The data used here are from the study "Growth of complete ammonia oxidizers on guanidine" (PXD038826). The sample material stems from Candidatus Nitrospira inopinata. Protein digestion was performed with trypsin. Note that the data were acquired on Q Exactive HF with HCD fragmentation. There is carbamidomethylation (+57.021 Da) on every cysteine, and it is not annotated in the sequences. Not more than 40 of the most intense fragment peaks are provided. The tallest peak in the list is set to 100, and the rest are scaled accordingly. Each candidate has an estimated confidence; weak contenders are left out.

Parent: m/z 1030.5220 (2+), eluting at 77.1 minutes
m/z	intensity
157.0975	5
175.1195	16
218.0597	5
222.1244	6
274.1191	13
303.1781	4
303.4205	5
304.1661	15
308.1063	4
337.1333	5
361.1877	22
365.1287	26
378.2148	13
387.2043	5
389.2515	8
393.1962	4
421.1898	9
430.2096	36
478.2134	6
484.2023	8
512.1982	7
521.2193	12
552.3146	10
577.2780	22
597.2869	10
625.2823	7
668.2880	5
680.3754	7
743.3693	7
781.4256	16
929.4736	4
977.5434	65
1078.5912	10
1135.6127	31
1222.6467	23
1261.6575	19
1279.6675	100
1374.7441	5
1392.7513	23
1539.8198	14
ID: (carb)-LFGCFIGSGTPVTQYTIR
Certainty: 90%
Molecular formula: C93H142N24O27S
Precursor error: +4.7 ppm
Intensity explained: 75%
Bond coverage: 15 of 17
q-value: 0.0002
Measured neutral mass: 2059.029 Da
Marked peaks:
- 1279.6675: y12
- 977.5434: y8
- 1135.6127: y10
- 365.1287: internal FGC
- 1222.6467: y11
- 1392.7513: y13
- 361.1877: b3
- 1261.6575: y12-H2O
- 175.1195: y1
- 781.4256: y6
- 304.1661: b2
- 1539.8198: y14
- 521.2193: b4
- 552.3146: y4
- 1078.5912: y9
- 421.1898: internal CFI
- 389.2515: y3
- 512.1982: internal FGCF
- 680.3754: y5
- 478.2134: internal GCFI
- 668.2880: b5
- 218.0597: internal GC
- 157.0975: b1
- 1374.7441: y13-H2O
- 308.1063: internal CF